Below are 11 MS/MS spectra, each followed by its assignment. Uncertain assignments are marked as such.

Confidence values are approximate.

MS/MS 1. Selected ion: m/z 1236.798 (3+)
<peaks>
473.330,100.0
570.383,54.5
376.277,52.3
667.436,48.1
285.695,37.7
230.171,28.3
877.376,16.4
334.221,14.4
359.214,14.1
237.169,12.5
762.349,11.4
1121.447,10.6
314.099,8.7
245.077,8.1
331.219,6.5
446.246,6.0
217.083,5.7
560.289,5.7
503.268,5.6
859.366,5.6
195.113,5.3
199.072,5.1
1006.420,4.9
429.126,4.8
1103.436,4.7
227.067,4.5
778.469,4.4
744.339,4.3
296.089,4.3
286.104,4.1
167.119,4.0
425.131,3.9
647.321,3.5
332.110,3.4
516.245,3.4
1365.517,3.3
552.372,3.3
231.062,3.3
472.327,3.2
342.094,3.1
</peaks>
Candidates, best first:
1. [+229.1629]-ESGGSDDEDEDDDDDESSEDS[+79.9663]EDEEPPPK[+229.1629], long shot
2. [+229.1629]-ESGGSDDEDEDDDDDESS[+79.9663]EDSEDEEPPPK[+229.1629], long shot
3. [+229.1629]-ESGGSDDEDEDDDDDES[+79.9663]SEDSEDEEPPPK[+229.1629], long shot
These differ only in where the modification sits.
Organism: Mus musculus | Precursor neutral mass: 3707.372 Da
Labelled peaks (top candidate):
| m/z | ion |
|---|---|
| 167.119 | int(PP-CO) |
| 195.113 | int(PP) |
| 199.072 | int(ES-H2O) |
| 217.083 | int(ES) |
| 227.067 | int(DE-H2O) |
| 230.171 | whole tag |
| 231.062 | int(DD) |
| 237.169 | y2++ |
| 245.077 | int(DE) |
| 285.695 | y3++ |
| 314.099 | int(DES-H2O) |
| 331.219 | a1 |
| 332.110 | int(DES) |
| 334.221 | y4++ |
| 359.214 | b1 |
| 376.277 | y1 |
| 446.246 | b2 |
| 473.330 | y2 |
| 503.268 | b3 |
| 552.372 | y3-H2O |
| 560.289 | b4 |
| 570.383 | y3 |
| 647.321 | b5 |
| 667.436 | y4 |
| 744.339 | b6-H2O |
| 762.349 | b6 |
| 778.469 | y5-H2O |
| 859.366 | b7-H2O |
| 877.376 | b7 |
| 1006.420 | b8 |
| 1103.436 | b9-H2O |
| 1121.447 | b9 |
| 1365.517 | b11 |

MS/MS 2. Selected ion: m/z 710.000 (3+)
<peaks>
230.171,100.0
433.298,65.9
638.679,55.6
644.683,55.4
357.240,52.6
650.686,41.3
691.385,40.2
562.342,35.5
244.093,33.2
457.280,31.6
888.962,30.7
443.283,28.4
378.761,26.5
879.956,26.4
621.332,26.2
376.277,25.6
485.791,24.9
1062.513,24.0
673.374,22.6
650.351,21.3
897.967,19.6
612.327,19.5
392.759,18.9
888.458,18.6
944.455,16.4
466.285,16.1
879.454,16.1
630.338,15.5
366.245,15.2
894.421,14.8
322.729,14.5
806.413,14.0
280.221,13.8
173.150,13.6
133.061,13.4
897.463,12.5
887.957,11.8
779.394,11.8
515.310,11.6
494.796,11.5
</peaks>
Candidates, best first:
1. [+229.1629]-K[+229.1629]GS[+79.9663]AEGSS[+79.9663]DEEGK[+229.1629], toss-up
2. [+229.1629]-K[+229.1629]GS[+79.9663]AEGS[+79.9663]SDEEGK[+229.1629], toss-up
3. [+229.1629]-K[+229.1629]GSAEGS[+79.9663]S[+79.9663]DEEGK[+229.1629], long shot
These differ only in where the modification sits.
Organism: Mus musculus | Precursor neutral mass: 2126.978 Da
Labelled peaks (top candidate):
| m/z | ion |
|---|---|
| 230.171 | whole tag |
| 322.729 | b2++ |
| 357.240 | b3-H3PO4++ |
| 376.277 | y1 |
| 392.759 | b4-H3PO4++ |
| 433.298 | y2 |
| 457.280 | b5-H3PO4++ |
| 485.791 | b6-H3PO4++ |
| 562.342 | y3 |
| 673.374 | y4-H2O |
| 691.385 | y4 |
| 806.413 | y5 |

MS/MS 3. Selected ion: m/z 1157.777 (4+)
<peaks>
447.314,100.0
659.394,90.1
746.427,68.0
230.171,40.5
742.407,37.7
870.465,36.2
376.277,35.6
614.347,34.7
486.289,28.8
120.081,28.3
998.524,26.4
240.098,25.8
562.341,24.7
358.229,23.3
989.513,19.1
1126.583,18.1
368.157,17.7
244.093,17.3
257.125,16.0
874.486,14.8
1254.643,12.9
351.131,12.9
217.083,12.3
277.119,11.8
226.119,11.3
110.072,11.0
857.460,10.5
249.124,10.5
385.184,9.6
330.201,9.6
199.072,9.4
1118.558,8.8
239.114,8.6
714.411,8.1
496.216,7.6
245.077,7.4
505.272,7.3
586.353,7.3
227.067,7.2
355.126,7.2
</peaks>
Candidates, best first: unassigned
Precursor neutral mass: 4627.079 Da

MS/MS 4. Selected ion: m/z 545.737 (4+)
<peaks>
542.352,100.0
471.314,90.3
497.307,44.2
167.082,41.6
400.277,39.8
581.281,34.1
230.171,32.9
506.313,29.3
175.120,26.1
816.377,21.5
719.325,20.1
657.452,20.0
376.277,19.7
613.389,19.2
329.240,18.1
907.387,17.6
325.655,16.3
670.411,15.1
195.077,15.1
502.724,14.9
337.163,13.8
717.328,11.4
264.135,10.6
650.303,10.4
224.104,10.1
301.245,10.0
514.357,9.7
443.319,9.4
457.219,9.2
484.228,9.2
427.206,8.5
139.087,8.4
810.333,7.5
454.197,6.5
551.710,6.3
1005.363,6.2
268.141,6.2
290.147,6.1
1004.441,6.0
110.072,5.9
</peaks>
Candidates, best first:
1. [+229.1629]-VAAAAGSGPS[+79.9663]PPC[+57.0215]S[+79.9663]PGHDR, very likely
2. [+229.1629]-VAAAAGS[+79.9663]GPSPPC[+57.0215]S[+79.9663]PGHDR, long shot
These differ only in where the modification sits.
Modified residues: a TMT 6/10/11-plex tag on the N-terminus, phosphorylation on S10, carbamidomethylation on C13 and phosphorylation on S14 | Calculated mass: 2178.9122 Da | Organism: Mus musculus | Precursor neutral mass: 2178.919 Da
Labelled peaks (top candidate):
| m/z | ion |
|---|---|
| 110.072 | immonium H |
| 175.120 | y1 |
| 230.171 | whole tag |
| 290.147 | y2 |
| 301.245 | a1 |
| 325.655 | y6-H3PO4++ |
| 329.240 | b1 |
| 400.277 | b2 |
| 427.206 | y3 |
| 443.319 | a3 |
| 454.197 | y8-H3PO4++ |
| 471.314 | b3 |
| 484.228 | y4 |
| 502.724 | y9-H3PO4++ |
| 514.357 | a4 |
| 542.352 | b4 |
| 551.710 | y9++ |
| 581.281 | y5 |
| 613.389 | b5 |
| 650.303 | y6-H3PO4 |
| 670.411 | b6 |
| 810.333 | y7-H3PO4 |
| 907.387 | y8-H3PO4 |
| 1004.441 | y9-H3PO4 |
| 1005.363 | y8 |

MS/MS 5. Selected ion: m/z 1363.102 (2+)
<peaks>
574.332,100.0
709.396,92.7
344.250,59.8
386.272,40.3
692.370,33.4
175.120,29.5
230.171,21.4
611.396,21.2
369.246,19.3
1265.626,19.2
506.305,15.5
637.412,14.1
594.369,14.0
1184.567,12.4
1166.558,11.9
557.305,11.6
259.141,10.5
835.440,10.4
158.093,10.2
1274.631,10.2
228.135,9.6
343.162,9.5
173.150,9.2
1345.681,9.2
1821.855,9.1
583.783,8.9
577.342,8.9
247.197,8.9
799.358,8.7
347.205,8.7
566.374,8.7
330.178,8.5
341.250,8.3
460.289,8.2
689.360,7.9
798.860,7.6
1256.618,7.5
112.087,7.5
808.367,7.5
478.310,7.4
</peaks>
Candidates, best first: unassigned
Precursor neutral mass: 2724.189 Da

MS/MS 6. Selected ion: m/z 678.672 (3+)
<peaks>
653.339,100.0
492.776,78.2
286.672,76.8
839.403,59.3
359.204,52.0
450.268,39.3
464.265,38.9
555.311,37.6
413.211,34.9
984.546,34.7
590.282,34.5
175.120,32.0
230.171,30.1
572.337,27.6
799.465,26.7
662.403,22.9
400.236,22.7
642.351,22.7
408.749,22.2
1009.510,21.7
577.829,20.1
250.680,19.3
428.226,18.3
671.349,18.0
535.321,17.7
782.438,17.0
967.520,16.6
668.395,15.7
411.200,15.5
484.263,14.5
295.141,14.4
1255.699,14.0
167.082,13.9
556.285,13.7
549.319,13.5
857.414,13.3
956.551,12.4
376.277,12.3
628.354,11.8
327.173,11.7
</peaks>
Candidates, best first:
1. [+229.1629]-RADLNQGIGEPQS[+79.9663]PSR, near certain
Modified residues: a TMT 6/10/11-plex tag on the N-terminus and phosphorylation on S13 | Calculated mass: 2032.9894 Da | Organism: Mus musculus | Precursor neutral mass: 2032.994 Da
Labelled peaks:
| m/z | ion |
|---|---|
| 175.120 | y1 |
| 230.171 | whole tag |
| 286.672 | b3++ |
| 327.173 | y6-H3PO4++ |
| 359.204 | y3 |
| 400.236 | b5++ |
| 413.211 | int(LNQG) |
| 428.226 | y4-H3PO4 |
| 464.265 | b6++ |
| 484.263 | b7-NH3++ |
| 492.776 | b7++ |
| 549.319 | b8++ |
| 555.311 | b3-NH3 |
| 556.285 | y5-H3PO4 |
| 572.337 | b3 |
| 577.829 | b9++ |
| 642.351 | b10++ |
| 653.339 | y6-H3PO4 |
| 668.395 | b4-NH3 |
| 782.438 | b5-NH3 |
| 799.465 | b5 |
| 839.403 | y8-H3PO4 |
| 956.551 | a7 |
| 967.520 | b7-NH3 |
| 984.546 | b7 |
| 1009.510 | y10-H3PO4 |

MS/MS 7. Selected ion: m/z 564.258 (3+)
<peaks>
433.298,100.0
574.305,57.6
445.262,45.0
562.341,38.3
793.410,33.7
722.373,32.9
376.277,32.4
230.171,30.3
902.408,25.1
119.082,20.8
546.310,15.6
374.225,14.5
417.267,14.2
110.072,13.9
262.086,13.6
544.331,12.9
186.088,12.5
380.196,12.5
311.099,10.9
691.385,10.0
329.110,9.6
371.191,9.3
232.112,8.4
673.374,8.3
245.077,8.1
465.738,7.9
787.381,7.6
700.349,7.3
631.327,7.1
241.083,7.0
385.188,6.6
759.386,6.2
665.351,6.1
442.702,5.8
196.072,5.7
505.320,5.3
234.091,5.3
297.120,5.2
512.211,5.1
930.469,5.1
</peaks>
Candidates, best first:
1. [+229.1629]-GSAEGS[+79.9663]SDEEGK[+229.1629], likely
2. [+229.1629]-GSAEGSS[+79.9663]DEEGK[+229.1629], long shot
These differ only in where the modification sits.
Organism: Mus musculus | Precursor neutral mass: 1689.752 Da
Labelled peaks (top candidate):
| m/z | ion |
|---|---|
| 230.171 | whole tag |
| 245.077 | int(DE) |
| 374.225 | b2 |
| 376.277 | y1 |
| 417.267 | a3 |
| 433.298 | y2 |
| 445.262 | b3 |
| 544.331 | y3-H2O |
| 546.310 | a4 |
| 562.341 | y3 |
| 574.305 | b4 |
| 631.327 | b5 |
| 673.374 | y4-H2O |
| 691.385 | y4 |
| 700.349 | b6-H3PO4 |
| 787.381 | b7-H3PO4 |
| 902.408 | b8-H3PO4 |

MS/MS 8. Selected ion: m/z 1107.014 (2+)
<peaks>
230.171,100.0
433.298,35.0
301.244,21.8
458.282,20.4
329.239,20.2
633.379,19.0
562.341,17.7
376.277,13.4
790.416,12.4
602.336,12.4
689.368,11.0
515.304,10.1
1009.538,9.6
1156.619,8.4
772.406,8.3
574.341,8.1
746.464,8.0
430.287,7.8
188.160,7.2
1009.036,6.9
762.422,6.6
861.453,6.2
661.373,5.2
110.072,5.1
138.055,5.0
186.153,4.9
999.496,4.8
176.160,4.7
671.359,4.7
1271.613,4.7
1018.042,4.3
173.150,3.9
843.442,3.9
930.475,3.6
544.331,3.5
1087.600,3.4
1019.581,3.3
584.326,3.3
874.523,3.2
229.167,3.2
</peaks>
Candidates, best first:
1. [+229.1629]-VEGSSTAS[+79.9663]S[+79.9663]GSQLAEGK[+229.1629], toss-up
2. [+229.1629]-VEGSSTAS[+79.9663]SGS[+79.9663]QLAEGK[+229.1629], toss-up
These differ only in where the modification sits.
Organism: Mus musculus | Precursor neutral mass: 2212.013 Da
Labelled peaks (top candidate):
| m/z | ion |
|---|---|
| 230.171 | whole tag |
| 301.244 | a1 |
| 329.239 | b1 |
| 376.277 | y1 |
| 430.287 | a2 |
| 433.298 | y2 |
| 458.282 | b2 |
| 515.304 | b3 |
| 544.331 | y3-H2O |
| 562.341 | y3 |
| 574.341 | a4 |
| 584.326 | b4-H2O |
| 602.336 | b4 |
| 633.379 | y4 |
| 661.373 | a5 |
| 671.359 | b5-H2O |
| 689.368 | b5 |
| 746.464 | y5 |
| 762.422 | a6 |
| 772.406 | b6-H2O |
| 790.416 | b6 |
| 843.442 | b7-H2O |
| 861.453 | b7 |
| 874.523 | y6 |
| 930.475 | b8-H3PO4 |
| 1087.600 | y9-H3PO4 |

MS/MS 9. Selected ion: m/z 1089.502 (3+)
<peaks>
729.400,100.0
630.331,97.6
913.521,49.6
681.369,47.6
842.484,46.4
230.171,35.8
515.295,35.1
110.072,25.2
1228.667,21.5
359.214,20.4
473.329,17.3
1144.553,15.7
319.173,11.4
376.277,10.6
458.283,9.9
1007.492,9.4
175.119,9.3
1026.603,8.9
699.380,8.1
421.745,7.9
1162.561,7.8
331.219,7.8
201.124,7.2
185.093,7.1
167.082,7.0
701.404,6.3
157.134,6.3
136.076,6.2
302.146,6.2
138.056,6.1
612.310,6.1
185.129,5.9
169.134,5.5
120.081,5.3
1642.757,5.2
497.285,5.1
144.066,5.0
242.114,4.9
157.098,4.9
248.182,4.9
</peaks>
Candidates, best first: unidentified
Precursor neutral mass: 3265.484 Da

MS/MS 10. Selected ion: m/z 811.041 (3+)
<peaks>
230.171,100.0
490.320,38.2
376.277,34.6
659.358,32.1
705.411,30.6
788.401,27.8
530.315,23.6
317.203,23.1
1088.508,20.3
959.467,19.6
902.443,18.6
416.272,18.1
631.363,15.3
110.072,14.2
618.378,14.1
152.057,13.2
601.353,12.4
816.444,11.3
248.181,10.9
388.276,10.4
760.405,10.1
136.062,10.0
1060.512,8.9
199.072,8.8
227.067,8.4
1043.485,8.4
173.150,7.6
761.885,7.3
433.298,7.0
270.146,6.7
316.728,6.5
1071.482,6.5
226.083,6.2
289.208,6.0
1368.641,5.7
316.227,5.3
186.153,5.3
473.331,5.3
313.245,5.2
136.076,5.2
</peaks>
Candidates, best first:
1. [+229.1629]-SVNEENGEVS[+79.9663]EDQSQNK[+229.1629], near certain
Modified residues: a TMT 6/10/11-plex tag on the N-terminus, phosphorylation on S10 and a TMT 6/10/11-plex tag on K17 | Calculated mass: 2430.0954 Da | Organism: Mus musculus | Precursor neutral mass: 2430.101 Da
Labelled peaks:
| m/z | ion |
|---|---|
| 230.171 | whole tag |
| 289.208 | a1 |
| 317.203 | b1 |
| 376.277 | y1 |
| 388.276 | a2 |
| 416.272 | b2 |
| 490.320 | y2 |
| 530.315 | b3 |
| 601.353 | y3-NH3 |
| 618.378 | y3 |
| 631.363 | a4 |
| 659.358 | b4 |
| 705.411 | y4 |
| 760.405 | a5 |
| 788.401 | b5 |
| 816.444 | y5-NH3 |
| 902.443 | b6 |
| 959.467 | b7 |
| 1060.512 | y7-NH3 |
| 1071.482 | b8-NH3 |
| 1088.508 | b8 |

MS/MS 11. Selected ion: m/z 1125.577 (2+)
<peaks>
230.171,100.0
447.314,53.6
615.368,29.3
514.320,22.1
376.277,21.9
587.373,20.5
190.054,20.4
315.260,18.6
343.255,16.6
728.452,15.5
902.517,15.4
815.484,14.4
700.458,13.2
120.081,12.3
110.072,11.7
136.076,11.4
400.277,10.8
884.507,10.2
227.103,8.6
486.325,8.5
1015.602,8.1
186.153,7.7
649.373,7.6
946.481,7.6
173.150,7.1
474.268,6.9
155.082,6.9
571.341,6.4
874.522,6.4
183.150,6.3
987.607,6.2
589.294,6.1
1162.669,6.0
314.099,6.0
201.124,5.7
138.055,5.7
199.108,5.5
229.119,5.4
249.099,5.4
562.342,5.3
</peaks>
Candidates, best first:
1. [+229.1629]-LGNTISSLFGGGTS[+79.9663]SDAK[+229.1629], toss-up
2. [+229.1629]-LGNTISSLFGGGT[+79.9663]SSDAK[+229.1629], long shot
These differ only in where the modification sits.
Organism: Mus musculus | Precursor neutral mass: 2249.139 Da
Labelled peaks (top candidate):
| m/z | ion |
|---|---|
| 120.081 | immonium F |
| 201.124 | int(IS) |
| 230.171 | whole tag |
| 315.260 | a1 |
| 343.255 | b1 |
| 376.277 | y1 |
| 400.277 | b2 |
| 447.314 | y2 |
| 486.325 | a3 |
| 514.320 | b3 |
| 562.342 | y3 |
| 587.373 | a4 |
| 615.368 | b4 |
| 649.373 | y4 |
| 700.458 | a5 |
| 728.452 | b5 |
| 815.484 | b6 |
| 874.522 | a7 |
| 884.507 | b7-H2O |
| 902.517 | b7 |
| 987.607 | a8 |
| 1015.602 | b8 |
| 1162.669 | b9 |

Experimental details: This sample is of Mus musculus origin. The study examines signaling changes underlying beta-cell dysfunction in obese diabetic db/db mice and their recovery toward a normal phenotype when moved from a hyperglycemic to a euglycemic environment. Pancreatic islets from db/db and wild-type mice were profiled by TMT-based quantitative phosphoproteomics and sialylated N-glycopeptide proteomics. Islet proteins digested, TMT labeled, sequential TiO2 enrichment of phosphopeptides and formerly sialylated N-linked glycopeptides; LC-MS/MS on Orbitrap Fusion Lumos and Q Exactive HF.